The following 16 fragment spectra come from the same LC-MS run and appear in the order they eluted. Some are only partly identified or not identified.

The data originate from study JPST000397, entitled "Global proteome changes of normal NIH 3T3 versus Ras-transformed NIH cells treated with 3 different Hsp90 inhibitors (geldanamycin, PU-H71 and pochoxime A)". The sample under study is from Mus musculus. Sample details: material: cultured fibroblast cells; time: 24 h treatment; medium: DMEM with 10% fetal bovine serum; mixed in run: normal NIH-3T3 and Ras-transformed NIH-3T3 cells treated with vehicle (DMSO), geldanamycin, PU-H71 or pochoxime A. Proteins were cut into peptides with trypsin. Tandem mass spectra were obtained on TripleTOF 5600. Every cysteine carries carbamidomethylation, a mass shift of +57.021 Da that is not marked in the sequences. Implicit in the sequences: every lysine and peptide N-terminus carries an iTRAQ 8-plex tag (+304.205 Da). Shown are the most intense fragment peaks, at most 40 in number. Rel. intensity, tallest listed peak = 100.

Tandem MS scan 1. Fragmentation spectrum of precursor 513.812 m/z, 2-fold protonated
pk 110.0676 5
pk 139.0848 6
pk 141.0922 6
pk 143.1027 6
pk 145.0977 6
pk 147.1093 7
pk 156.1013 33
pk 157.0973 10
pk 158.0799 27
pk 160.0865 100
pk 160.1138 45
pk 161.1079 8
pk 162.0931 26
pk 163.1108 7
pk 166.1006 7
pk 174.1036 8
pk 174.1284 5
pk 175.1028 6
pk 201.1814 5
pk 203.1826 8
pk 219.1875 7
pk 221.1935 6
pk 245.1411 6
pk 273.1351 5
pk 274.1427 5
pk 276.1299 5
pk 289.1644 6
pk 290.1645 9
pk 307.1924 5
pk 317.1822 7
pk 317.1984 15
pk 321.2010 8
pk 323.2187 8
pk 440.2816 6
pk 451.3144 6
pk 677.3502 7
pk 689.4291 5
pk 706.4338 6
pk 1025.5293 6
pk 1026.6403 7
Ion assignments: nothing assigned
Best hit: unidentified

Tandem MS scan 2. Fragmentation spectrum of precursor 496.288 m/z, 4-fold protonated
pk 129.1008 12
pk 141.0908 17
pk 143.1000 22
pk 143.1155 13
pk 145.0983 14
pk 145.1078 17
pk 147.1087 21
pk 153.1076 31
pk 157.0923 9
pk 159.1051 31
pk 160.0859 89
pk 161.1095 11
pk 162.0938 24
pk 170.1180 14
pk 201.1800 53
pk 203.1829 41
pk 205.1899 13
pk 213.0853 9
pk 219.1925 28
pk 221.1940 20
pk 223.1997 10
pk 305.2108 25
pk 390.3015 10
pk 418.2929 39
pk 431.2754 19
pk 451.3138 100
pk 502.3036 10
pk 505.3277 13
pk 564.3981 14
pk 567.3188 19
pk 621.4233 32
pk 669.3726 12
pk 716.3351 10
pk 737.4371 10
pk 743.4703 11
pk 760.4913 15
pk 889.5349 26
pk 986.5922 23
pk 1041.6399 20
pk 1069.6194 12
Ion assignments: nothing assigned
Best hit: unidentified

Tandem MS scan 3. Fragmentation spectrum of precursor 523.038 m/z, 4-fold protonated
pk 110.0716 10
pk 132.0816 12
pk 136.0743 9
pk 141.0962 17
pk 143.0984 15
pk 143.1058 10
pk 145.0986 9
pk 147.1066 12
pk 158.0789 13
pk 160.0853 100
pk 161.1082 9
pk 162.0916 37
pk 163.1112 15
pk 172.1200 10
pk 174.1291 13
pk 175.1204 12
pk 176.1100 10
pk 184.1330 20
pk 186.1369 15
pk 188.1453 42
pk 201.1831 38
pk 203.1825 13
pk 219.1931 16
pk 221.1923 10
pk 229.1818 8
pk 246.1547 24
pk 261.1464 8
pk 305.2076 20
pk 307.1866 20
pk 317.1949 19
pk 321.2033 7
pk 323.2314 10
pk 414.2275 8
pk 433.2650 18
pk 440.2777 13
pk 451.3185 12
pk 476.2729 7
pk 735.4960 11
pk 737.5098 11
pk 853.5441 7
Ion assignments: nothing assigned
Best hit: unknown

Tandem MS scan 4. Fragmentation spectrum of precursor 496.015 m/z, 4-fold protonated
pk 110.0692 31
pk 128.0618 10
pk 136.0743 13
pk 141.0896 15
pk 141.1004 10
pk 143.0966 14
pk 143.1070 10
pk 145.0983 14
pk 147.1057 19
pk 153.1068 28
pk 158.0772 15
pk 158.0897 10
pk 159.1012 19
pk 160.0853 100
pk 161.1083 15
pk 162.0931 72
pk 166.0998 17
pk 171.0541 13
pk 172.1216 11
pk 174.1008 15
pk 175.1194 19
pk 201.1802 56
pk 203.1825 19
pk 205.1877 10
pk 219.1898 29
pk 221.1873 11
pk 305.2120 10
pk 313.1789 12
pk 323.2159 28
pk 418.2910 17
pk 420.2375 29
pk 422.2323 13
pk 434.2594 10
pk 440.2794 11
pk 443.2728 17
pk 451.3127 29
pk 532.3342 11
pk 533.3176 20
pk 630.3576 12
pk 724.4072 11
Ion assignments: nothing assigned
Best hit: unknown

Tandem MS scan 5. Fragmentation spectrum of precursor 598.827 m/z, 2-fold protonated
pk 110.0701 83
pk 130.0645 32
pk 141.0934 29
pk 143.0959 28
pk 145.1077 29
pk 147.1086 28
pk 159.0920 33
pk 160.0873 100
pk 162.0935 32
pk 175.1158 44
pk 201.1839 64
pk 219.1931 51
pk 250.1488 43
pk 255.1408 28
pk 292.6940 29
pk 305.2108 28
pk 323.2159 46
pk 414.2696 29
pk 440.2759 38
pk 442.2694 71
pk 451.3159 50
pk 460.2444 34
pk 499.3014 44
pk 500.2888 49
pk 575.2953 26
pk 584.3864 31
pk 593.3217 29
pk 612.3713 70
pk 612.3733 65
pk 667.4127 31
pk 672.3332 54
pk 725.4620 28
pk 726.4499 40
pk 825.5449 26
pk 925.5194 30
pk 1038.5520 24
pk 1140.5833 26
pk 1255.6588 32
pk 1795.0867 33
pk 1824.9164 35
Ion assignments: nothing assigned
Best hit: no confident match

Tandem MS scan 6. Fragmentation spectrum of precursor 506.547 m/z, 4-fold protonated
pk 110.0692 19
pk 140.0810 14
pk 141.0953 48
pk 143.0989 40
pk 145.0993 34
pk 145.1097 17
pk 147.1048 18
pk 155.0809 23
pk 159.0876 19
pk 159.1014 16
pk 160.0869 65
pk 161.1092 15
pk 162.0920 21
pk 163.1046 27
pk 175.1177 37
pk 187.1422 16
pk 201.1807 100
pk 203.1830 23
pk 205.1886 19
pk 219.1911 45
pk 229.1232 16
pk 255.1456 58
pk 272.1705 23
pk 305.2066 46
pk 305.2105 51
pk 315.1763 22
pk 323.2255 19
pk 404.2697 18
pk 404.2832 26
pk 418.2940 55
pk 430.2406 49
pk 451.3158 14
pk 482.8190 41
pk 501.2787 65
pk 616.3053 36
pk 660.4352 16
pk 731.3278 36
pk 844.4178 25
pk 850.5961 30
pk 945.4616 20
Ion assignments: nothing assigned
Best hit: unknown
Part of the spectrum fits: LKNITLDDASAPR (4+, m/z 506.30): 175.1177 = y1, 272.1705 = y2, 430.2406 = y4, 501.2787 = y5, 616.3053 = y6, 731.3278 = y7, 844.4178 = y8, 850.5961 = b2, 945.4616 = y9

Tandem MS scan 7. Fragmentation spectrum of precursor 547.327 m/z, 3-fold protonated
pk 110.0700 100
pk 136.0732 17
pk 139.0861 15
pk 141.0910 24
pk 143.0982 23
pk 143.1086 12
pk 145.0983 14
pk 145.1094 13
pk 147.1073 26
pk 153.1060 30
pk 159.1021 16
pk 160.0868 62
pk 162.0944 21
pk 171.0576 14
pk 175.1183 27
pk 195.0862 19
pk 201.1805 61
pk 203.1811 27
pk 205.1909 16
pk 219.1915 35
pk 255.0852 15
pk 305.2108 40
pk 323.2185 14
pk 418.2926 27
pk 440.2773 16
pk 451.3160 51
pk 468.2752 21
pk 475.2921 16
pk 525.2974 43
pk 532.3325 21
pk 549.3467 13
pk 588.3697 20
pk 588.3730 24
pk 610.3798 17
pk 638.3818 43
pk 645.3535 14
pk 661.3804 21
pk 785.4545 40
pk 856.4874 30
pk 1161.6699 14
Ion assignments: 451.3160 = y1 +K, 588.3730 = y2 +H, 468.2752 = b1 +Y, 525.2974 = b2 +G, 638.3818 = b3 +L, 785.4545 = b4 +F, 856.4874 = b5 +A, 440.2773 = a1, 610.3798 = a3, 110.0700 = immonium H, 136.0732 = immonium Y, 305.2108 = whole tag
Best hit: YGLFAPVHK
Estimated confidence: high
Mods: only the fixed ones
Monoisotopic mass: 1638.9707 Da
Bond coverage: 7 of 8
From protein: CAP-Gly domain-containing linker protein 1 (Clip1, Q922J3)
Protein positions: 268-276

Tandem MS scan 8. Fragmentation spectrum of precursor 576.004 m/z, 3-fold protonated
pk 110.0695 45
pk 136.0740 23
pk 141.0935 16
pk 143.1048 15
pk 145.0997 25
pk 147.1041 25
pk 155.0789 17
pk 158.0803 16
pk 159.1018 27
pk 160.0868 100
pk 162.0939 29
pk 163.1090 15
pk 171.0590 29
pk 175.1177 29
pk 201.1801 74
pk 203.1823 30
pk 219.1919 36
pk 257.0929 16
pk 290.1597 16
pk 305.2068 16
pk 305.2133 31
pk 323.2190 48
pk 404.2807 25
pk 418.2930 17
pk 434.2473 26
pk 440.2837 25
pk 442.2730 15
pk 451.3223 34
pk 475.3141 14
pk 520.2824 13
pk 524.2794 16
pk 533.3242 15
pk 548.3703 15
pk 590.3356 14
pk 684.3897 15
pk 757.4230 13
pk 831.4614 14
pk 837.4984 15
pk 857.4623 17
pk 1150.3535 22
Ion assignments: 175.1177 = y1 +R, 520.2824 = y4 +MTL, 590.3356 = y9²⁺, 434.2473 = b1 +E, 305.2133 = whole tag
Best hit: ELRRFSIMTLR
Estimated confidence: low

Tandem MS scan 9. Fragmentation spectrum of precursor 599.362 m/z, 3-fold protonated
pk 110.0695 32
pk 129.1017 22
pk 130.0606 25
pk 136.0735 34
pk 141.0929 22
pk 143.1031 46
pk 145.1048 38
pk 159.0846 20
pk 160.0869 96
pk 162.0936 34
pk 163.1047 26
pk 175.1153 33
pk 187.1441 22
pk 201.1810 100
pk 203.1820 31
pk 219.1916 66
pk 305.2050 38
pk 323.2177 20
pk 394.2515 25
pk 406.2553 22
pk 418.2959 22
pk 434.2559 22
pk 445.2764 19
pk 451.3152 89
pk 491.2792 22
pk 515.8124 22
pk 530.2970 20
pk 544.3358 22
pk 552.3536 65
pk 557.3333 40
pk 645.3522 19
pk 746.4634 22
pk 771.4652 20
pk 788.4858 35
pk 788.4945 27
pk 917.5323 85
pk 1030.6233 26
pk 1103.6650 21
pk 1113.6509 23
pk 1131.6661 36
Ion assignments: nothing assigned
Best hit: unknown

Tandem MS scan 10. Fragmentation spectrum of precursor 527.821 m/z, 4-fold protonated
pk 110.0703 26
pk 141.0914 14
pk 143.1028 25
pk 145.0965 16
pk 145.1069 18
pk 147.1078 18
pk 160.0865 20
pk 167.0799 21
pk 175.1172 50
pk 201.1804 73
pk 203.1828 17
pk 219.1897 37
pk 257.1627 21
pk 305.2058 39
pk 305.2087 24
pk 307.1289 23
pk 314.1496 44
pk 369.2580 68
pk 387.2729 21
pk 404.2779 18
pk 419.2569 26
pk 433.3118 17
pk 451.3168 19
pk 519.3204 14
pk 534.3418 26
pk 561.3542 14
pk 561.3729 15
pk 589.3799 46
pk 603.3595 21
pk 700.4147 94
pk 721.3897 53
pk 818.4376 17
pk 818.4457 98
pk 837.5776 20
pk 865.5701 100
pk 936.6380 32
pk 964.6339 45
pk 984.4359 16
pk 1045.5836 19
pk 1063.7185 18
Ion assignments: nothing assigned
Best hit: no confident match

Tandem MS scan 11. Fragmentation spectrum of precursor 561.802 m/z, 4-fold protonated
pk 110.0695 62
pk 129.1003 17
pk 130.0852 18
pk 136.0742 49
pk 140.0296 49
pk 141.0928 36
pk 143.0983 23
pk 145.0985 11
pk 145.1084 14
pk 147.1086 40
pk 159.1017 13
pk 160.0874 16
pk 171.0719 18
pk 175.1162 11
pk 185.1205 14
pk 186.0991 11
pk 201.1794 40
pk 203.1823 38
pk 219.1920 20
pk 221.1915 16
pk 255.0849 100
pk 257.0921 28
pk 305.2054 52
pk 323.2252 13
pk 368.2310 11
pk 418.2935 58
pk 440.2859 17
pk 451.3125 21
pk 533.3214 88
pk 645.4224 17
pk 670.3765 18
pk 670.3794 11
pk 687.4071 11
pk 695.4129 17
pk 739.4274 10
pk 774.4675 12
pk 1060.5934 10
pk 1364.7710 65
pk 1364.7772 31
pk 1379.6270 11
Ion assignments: nothing assigned
Best hit: not identified

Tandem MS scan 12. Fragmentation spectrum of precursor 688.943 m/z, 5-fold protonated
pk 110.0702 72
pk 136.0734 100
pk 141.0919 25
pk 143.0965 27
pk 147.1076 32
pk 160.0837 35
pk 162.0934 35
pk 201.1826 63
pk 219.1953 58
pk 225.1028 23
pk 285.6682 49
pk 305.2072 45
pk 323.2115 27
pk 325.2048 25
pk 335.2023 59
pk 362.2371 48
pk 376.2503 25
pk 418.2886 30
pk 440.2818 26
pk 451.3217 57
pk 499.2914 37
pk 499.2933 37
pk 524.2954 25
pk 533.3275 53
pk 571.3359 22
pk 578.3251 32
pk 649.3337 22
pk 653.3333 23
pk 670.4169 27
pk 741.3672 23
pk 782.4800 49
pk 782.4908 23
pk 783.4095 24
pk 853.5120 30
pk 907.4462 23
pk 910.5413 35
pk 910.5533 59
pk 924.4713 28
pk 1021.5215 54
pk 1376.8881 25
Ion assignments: nothing assigned
Best hit: unassigned

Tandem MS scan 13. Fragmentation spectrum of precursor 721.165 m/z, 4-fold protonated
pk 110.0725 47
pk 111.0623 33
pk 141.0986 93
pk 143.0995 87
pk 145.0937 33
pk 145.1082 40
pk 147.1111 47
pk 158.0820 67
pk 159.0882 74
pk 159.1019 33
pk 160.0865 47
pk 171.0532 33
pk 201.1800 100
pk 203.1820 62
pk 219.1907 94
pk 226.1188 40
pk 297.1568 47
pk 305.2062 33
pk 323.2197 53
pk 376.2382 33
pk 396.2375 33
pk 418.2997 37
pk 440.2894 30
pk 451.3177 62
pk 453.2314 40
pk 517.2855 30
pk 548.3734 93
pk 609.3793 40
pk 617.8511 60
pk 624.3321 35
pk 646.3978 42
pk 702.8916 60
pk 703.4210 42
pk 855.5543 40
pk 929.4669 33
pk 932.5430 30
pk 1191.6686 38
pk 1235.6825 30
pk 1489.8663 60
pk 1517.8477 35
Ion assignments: nothing assigned
Best hit: no reliable match

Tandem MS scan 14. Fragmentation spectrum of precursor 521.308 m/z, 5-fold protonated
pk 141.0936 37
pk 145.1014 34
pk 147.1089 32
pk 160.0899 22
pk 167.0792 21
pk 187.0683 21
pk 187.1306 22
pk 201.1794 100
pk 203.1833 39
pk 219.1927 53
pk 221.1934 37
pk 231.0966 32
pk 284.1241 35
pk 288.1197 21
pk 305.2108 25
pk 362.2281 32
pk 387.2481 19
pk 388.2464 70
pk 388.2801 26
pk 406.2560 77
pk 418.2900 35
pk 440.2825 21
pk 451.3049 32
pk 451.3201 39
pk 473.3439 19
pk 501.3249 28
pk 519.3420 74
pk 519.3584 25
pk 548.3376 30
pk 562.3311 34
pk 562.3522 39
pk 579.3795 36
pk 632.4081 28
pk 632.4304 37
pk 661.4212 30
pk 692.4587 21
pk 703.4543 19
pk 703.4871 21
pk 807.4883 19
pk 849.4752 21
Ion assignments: 451.3201 = y1 +K, 579.3795 = y2 +Q, 692.4587 = y3 +L, 807.4883 = y4 +D, 406.2560 = b1 +T, 519.3420 = b2 +I, 632.4304 = b3 +L, 703.4543 = b4 +A, 562.3522 = y2-NH3, 501.3249 = b2-H2O, 288.1197 = internal TEG, 661.4212 = internal LKD, 305.2108 = whole tag
Best hit: TILAETEGMLKDLQK
Estimated confidence: high
Mods: only the fixed ones
Monoisotopic mass: 2601.5180 Da
Bond coverage: 8 of 14
From protein: Ribosome-binding protein 1 (Rrbp1, Q99PL5)
Protein positions: 1332-1346

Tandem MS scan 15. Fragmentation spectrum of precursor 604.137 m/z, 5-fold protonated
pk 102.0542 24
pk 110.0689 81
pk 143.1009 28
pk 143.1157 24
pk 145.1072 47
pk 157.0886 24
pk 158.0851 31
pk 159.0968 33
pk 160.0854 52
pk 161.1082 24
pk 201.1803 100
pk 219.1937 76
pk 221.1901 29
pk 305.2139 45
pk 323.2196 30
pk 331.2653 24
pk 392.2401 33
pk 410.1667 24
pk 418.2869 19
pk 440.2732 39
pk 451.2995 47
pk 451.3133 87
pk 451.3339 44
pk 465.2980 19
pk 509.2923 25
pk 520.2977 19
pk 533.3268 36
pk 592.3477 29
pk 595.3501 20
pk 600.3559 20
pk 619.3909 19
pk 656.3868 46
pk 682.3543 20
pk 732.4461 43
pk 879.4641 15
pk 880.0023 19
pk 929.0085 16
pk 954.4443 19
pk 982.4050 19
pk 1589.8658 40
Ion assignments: 451.3133 = y1 +K, 392.2401 = b1 +S, 520.2977 = b2 +Q, 732.4461 = b4 +VL, 656.3868 = b9²⁺, 1589.8658 = b11 +MF, 879.4641 = b13²⁺ +PA, 929.0085 = b14²⁺ +V, 102.0542 = immonium E, 110.0689 = immonium H
Best hit: SQVLLSLHEMFPAVHAAEMAVK
Estimated confidence: medium

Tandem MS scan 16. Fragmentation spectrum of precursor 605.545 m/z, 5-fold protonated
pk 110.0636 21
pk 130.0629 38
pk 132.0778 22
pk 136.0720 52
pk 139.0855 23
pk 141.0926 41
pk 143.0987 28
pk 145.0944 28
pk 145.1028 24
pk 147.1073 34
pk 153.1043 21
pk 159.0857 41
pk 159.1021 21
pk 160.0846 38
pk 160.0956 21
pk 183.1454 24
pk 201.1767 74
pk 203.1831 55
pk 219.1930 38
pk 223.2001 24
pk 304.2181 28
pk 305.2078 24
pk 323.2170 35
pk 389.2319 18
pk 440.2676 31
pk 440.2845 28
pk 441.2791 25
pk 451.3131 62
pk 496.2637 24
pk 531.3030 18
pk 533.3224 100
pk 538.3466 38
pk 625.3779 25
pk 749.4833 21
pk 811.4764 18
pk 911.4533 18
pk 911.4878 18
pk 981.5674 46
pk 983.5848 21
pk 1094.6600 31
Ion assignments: nothing assigned
Best hit: unassigned